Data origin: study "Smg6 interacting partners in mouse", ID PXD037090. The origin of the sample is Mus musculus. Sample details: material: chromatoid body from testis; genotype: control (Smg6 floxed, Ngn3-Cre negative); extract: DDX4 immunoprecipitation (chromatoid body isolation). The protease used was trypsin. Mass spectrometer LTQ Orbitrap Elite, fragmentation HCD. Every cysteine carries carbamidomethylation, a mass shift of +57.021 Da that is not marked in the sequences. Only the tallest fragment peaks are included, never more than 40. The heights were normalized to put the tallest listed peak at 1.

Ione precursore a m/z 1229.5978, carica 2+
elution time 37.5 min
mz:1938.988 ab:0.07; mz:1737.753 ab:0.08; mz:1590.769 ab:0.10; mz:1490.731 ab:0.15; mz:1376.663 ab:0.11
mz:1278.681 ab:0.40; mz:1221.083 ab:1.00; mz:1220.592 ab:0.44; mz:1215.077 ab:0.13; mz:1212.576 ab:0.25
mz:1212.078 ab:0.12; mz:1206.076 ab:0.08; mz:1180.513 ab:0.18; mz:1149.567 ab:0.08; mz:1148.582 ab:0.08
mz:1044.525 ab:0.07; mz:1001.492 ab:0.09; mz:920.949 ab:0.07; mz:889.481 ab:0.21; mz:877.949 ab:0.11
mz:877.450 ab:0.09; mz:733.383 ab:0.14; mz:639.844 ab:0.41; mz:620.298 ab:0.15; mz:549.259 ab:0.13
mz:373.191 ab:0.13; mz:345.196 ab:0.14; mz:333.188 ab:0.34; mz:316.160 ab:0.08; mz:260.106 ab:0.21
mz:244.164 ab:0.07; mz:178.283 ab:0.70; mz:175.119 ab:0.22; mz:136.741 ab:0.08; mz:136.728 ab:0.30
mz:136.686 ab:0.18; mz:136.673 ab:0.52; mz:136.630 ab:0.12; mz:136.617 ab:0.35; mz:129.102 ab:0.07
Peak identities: {"175.119": "y1 +R", "333.188": "y3 +AS", "549.259": "y5 +SE", "620.298": "y6 +A", "733.383": "y7 +I", "889.481": "y8 +R", "1278.681": "y11 +IFE", "639.844": "y11++", "877.450": "y15++", "260.106": "b3 +AMG", "373.191": "b4 +I", "1180.513": "b11", "316.160": "y3-NH3", "1001.492": "y9-NH3", "1148.582": "y10-NH3", "1376.663": "y12-NH3", "1490.731": "y13-NH3", "345.196": "a4", "1220.592": "p-H2O++", "1221.083": "p-NH3++", "877.949": "y15++ M+1"}
Ranked matches:
* AMGIMNSFVNDIFERIASEASR	99%
Modifications: none
Elemental formula: C105H168N30O34S2
Theoretical neutral mass: 2457.1781 Da
Matched intensity: 58%
Cleavages seen: 10 of 21
Observed mass: 2457.181 Da